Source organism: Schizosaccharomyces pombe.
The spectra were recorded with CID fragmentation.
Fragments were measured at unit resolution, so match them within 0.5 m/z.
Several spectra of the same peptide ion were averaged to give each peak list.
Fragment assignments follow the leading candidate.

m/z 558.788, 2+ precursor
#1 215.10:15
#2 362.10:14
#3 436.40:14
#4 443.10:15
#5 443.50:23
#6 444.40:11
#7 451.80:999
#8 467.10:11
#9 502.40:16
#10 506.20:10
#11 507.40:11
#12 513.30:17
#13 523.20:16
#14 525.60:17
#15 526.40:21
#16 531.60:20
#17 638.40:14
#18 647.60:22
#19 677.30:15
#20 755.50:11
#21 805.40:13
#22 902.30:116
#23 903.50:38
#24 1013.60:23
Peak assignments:
- y7^2, 451.80
- y7, 902.30
Possible identities:
  LTPQEWSQK - confident
PTMs: none
Intensity explained: 75%
Cleavages seen: 1 of 8
Protein's organism: Schizosaccharomyces pombe